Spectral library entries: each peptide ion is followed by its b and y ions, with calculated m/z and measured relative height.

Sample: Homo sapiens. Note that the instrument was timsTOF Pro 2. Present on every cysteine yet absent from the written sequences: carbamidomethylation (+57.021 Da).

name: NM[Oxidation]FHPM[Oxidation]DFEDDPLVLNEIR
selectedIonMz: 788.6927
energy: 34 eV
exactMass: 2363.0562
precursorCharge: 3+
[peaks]
288.203 = 28 y2
409.154 = 33 b3
417.246 = 60 y3
477.293 = 40 y8^2+
531.289 = 19 y4
534.806 = 38 y9^2+
546.213 = 8 b4
591.223 = 38 b9^2+
644.373 = 100 y5
648.737 = 28 b10^2+
656.841 = 30 y11^2+
706.250 = 43 b11^2+
743.441 = 45 y6
754.776 = 30 b12^2+
811.319 = 28 b13^2+
856.525 = 9 y7
860.853 = 33 b14^2+
905.328 = 19 b7
917.395 = 36 b15^2+
953.578 = 42 y8
1052.396 = 48 b8
1068.605 = 32 y9
1181.439 = 4 b9
1183.632 = 8 y10
1296.466 = 26 b10
1411.493 = 17 b11
1621.630 = 4 b13

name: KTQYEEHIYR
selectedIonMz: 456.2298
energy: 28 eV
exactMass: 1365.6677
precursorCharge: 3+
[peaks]
230.150 = 56 b2
338.182 = 70 y2
423.709 = 75 y6^2+
451.266 = 100 y3
505.241 = 89 y7^2+
521.272 = 50 b4
569.270 = 63 y8^2+
588.325 = 56 y4
619.794 = 50 y9^2+
717.368 = 43 y5
779.357 = 64 b6
846.410 = 70 y6
1009.474 = 17 y7

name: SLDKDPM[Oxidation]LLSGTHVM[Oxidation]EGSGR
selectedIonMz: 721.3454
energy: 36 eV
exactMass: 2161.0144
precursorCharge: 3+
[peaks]
559.272 = 81 b5
623.796 = 54 y12^2+
652.272 = 54 y6
680.338 = 67 y13^2+
706.348 = 89 b13^2+
751.340 = 100 y7
755.882 = 97 b14^2+
802.382 = 89 y15^2+
803.360 = 31 b7
829.400 = 75 b15^2+
859.895 = 58 y16^2+
888.399 = 18 y8
916.444 = 36 b8
981.456 = 85 y18^2+
989.447 = 66 y9
994.459 = 8 b19^2+
1029.529 = 86 b9
1046.468 = 69 y10
1133.500 = 51 y11

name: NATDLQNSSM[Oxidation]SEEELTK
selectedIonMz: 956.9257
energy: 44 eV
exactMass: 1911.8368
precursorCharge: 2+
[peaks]
402.162 = 100 b4
490.287 = 46 y4
515.246 = 48 b5
619.330 = 45 y5
643.305 = 38 b6
757.348 = 73 b7
835.404 = 67 y7
844.380 = 31 b8
931.412 = 67 b9
982.440 = 17 y8
1069.472 = 22 y9
1078.447 = 57 b10
1156.504 = 46 y10
1270.547 = 34 y11
1294.522 = 68 b12
1398.605 = 17 y12
1423.564 = 34 b13
1511.689 = 26 y13
1626.716 = 8 y14

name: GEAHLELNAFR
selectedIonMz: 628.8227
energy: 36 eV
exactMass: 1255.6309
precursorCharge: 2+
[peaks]
395.167 = 45 b4
507.267 = 49 y4
620.352 = 41 y5
637.294 = 61 b6
749.394 = 100 y6
750.378 = 32 b7
862.478 = 79 y7
935.458 = 86 b9
999.537 = 24 y8